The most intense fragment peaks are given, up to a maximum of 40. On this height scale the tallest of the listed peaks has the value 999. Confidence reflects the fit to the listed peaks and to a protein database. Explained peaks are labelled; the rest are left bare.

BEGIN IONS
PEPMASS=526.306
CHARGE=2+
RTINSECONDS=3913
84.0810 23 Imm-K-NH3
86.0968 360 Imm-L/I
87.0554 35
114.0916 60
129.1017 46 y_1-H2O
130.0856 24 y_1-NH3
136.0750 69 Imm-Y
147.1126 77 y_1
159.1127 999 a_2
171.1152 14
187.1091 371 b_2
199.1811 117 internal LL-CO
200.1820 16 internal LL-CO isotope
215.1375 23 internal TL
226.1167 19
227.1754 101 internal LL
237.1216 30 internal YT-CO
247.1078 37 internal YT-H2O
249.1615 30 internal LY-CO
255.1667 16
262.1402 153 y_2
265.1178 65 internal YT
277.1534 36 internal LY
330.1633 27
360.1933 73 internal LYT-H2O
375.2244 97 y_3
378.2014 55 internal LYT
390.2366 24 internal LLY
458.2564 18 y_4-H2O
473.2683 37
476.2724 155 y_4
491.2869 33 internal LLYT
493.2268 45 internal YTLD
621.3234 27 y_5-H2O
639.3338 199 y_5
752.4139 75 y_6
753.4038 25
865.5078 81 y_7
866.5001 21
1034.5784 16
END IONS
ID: SVLLYTLDK
Estimated confidence: confident, 99%
Runners-up: nothing close
Modified residues: none
Formula: C49H82N10O15
Matched intensity: 93%
Cleavages seen: 7 of 8
Protein: Valine--tRNA ligase (valS, Q97S45)
Protein positions: 673-681
Species: Streptococcus pneumoniae
Neutral mass: 1050.597 Da
Order not shown by the fragments: S1-V2

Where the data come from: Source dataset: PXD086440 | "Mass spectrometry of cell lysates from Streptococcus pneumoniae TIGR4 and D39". Organisms in this study: Streptococcus pneumoniae TIGR4 and Streptococcus pneumoniae D39. Enzyme used for proteolysis: trypsin. MS instrument: Q Exactive HF.